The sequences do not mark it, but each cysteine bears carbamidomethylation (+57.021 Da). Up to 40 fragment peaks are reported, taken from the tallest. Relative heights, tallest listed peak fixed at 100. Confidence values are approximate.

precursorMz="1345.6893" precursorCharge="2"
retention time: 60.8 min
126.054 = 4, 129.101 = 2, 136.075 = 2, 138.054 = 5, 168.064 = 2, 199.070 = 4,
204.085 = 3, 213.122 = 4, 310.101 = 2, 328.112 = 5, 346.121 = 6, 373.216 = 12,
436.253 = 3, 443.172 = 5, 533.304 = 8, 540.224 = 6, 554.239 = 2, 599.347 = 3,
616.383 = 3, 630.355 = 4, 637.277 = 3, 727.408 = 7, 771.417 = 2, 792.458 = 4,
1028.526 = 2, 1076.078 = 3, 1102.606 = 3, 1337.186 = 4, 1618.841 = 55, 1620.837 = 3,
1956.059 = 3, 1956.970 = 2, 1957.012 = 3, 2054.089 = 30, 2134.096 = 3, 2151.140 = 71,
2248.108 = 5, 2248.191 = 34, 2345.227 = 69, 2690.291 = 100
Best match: EESPPPLPERTPESFVLADMPVRP
P(correct): 0.60
Measured neutral mass: 2689.364 Da
Marked peaks: 2054.089 = y18 | 2151.140 = y19 | 1076.078 = y19++ | 2248.191 = y20 | 2345.227 = y21 | 346.121 = b3 | 443.172 = b4 | 540.224 = b5 | 637.277 = b6 | 2134.096 = y19-NH3 | 328.112 = b3-H2O | 1337.186 = prec-NH3++

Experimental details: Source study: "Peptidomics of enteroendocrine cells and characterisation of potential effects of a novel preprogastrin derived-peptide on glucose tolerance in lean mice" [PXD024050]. The biological source of the sample is Mus musculus. No digest: the peptides were measured without adding a protease. What were the spectra measured on? Q Exactive.